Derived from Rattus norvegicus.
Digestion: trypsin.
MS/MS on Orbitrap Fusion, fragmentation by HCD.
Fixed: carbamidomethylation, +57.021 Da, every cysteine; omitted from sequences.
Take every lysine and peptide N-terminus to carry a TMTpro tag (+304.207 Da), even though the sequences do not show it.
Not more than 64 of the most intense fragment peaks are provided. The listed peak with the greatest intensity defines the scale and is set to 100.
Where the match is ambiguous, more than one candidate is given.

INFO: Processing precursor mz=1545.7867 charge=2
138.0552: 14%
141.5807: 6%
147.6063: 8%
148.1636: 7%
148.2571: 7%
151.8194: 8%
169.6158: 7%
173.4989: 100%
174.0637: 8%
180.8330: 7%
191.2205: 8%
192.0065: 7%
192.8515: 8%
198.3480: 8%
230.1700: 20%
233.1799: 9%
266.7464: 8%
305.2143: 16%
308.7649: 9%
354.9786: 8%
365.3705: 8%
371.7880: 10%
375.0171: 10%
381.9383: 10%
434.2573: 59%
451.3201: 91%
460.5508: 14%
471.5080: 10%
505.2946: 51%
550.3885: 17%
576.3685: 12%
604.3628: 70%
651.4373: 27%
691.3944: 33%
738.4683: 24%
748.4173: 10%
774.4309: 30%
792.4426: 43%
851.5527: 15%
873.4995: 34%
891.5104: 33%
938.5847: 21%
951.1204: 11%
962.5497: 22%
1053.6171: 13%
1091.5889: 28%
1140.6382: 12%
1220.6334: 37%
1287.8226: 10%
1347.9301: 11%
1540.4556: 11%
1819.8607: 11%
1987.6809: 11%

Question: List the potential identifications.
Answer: EAVSTVAEEPATM[Oxidation]QWSDSLSTVK (confidence 99%)

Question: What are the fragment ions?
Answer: tag ion 305.2143, b1 434.2573, y1 451.3201, b2 505.2946, y2 550.3885, a3 576.3685, b3 604.3628, y3 651.4373, b4 691.3944, y4 738.4683, b5-H2O 774.4309, b5 792.4426, y5 851.5527, b6-H2O 873.4995, b6 891.5104, y6 938.5847, b7 962.5497, y7 1053.6171, b8 1091.5889, y8 1140.6382, b9 1220.6334